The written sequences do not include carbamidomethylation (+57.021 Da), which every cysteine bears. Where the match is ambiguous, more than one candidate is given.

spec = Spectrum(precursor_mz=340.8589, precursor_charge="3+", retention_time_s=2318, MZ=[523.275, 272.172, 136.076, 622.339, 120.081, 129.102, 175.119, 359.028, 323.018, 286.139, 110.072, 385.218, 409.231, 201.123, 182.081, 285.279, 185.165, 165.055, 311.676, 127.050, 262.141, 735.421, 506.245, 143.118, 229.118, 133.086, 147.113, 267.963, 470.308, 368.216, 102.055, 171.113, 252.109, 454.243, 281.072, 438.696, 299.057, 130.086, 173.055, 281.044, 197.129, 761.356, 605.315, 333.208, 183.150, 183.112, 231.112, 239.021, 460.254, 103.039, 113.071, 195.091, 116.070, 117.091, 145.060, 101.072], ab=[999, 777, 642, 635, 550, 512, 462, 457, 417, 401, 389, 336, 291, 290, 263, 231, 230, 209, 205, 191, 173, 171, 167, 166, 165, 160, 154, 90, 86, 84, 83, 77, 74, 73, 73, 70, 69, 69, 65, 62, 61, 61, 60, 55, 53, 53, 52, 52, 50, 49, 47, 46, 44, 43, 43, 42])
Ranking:
- LGDLVNHPR, probability 99%
PTMs: none; Monoisotopic mass: 1019.5512 Da; Precursor mass error: +3.6 ppm; Share of listed intensity explained: 50%; Cleavages seen: 8 of 8; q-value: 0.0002; Measured neutral mass: 1019.555 Da; Order not fixed by the main ion series: none
Peak labels: y1 at 175.119 | y2 at 272.172 | y3 at 409.231 | y4 at 523.275 | y4++ at 262.141 | y5 at 622.339 | y5++ at 311.676 | y6 at 735.421 | y6++ at 368.216 | y8++ at 454.243 | b2 at 171.113 | b3 at 286.139 | y4-NH3 at 506.245 | y5-NH3 at 605.315 | a2 at 143.118 | internal-GD-CO at 145.060 | internal-GD at 173.055 | internal-DL-CO at 201.123 | internal-DL at 229.118 | internal-NH at 252.109 | Imm-H at 110.072

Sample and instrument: The digestion used trypsin. MS2 spectra: HCD, acquired on Q Exactive HF.